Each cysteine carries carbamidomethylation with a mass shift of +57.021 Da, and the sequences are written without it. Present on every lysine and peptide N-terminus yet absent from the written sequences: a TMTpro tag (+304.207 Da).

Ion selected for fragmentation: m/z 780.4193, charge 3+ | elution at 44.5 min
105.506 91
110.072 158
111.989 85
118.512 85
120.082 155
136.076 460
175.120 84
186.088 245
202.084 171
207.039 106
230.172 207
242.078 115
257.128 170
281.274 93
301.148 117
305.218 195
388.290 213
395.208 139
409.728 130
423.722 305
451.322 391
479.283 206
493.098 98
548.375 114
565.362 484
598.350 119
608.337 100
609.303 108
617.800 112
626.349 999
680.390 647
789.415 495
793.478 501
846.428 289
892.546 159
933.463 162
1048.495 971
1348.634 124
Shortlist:
* SSFYGSDVSNVVLDNK (very strong, 99%)
Formula: C91[13C]14H165N21[15N]4O34; Cleavages seen: 12 of 15; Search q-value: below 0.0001; Measured neutral mass: 2338.236 Da
Assigned peaks: F immonium = 120.082, Y immonium = 136.076, int. SN = 202.084, tag ion = 305.218, y1 = 451.322, b2 = 479.283, y2 = 565.362, a3 = 598.350, b3-H2O = 608.337, b3 = 626.349, y3 = 680.390, b4 = 789.415, y4 = 793.478, b5 = 846.428, y5 = 892.546, b6 = 933.463, b7 = 1048.495, b10 = 1348.634

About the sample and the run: The sample derives from Mus musculus. Sample conditions: material: medial prefrontal cortex. Protein digestion was performed with trypsin. The instrument used was Orbitrap Fusion Lumos.